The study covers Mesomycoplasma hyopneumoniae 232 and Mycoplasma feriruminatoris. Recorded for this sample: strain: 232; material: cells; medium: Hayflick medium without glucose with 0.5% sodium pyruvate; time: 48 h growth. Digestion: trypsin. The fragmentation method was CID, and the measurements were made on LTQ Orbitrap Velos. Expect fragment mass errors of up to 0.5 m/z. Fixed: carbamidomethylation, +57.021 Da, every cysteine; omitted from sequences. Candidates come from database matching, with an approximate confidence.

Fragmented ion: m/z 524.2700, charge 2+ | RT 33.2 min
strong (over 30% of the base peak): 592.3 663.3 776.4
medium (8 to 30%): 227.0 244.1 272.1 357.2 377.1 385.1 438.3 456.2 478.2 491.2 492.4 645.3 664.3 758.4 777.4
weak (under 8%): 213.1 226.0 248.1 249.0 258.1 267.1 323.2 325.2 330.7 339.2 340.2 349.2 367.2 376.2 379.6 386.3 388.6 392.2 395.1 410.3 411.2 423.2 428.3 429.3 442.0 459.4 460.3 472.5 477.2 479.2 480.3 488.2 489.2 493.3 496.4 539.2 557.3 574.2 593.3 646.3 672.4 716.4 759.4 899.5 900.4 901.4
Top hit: N[Deamidated]GVLATDQTK
Conf.: near certain, 99%
Modified residues: deamidation on N1 | Chemical formula: C43H74N12O18 | Calculated mass: 1046.5244 Da | Precursor mass error: +1.0 ppm | Matched intensity: 74% | Species: Mesomycoplasma hyopneumoniae | Residues whose order the peaks leave open: N1-V3
Peak labels: {"248.1": "y2", "376.2": "y3", "491.2": "y4", "592.3": "y5", "663.3": "y6", "776.4": "y7", "272.1": "b3", "385.1": "b4", "456.2": "b5", "557.3": "b6", "672.4": "b7", "901.4": "b9", "574.2": "y5-H2O", "645.3": "y6-H2O", "758.4": "y7-H2O", "367.2": "b4-H2O", "539.2": "b6-H2O", "244.1": "a3", "357.2": "a4", "428.3": "a5", "438.3": "y8++ or b5-H2O", "386.3": "b4 isotope", "593.3": "y5 isotope", "664.3": "y6 isotope", "777.4": "y7 isotope"}